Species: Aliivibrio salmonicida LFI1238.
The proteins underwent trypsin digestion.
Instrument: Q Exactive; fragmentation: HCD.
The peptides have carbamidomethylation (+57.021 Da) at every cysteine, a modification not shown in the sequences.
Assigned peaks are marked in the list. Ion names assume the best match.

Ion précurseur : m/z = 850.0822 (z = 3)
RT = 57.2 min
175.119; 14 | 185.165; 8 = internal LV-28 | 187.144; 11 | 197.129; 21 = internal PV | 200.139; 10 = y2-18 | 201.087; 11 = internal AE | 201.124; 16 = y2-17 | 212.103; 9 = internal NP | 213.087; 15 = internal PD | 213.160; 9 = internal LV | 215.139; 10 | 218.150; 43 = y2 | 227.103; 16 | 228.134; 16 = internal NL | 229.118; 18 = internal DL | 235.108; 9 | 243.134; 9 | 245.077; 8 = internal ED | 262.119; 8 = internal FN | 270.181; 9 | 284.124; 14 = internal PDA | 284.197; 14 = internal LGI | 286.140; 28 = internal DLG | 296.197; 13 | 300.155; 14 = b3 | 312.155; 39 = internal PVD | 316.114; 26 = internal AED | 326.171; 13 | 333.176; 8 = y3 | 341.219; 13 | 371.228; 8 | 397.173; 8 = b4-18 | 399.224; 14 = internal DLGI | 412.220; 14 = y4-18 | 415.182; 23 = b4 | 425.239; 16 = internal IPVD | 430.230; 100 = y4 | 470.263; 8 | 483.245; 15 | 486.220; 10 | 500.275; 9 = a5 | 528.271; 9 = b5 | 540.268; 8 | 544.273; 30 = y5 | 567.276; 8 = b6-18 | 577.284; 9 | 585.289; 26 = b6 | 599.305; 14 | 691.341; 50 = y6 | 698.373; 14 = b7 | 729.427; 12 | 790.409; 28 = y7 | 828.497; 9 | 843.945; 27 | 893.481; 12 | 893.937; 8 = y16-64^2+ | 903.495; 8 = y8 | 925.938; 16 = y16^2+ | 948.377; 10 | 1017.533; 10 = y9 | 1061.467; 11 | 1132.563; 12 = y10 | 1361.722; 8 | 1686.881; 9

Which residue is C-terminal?
It is lysine (K).

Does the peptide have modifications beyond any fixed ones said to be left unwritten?
Yes. Mods: oxidation on M12 and oxidation on M13.

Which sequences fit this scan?
VAEDLGIPVDLM(ox)M(ox)DNLVFNPDAK (98%)

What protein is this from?
Ubiquinol--cytochrome c reductase, cytochrome C1 (VSAL_I2660, B6ELJ1), residues 63 to 85.

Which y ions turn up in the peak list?
y2, y3, y4, y5, y6, y7, y8, y9, y10 and y16.

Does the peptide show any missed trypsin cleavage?
There are none.

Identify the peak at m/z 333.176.
m/z 333.176 = y3; the last 3 residues (DAK), charge 1+.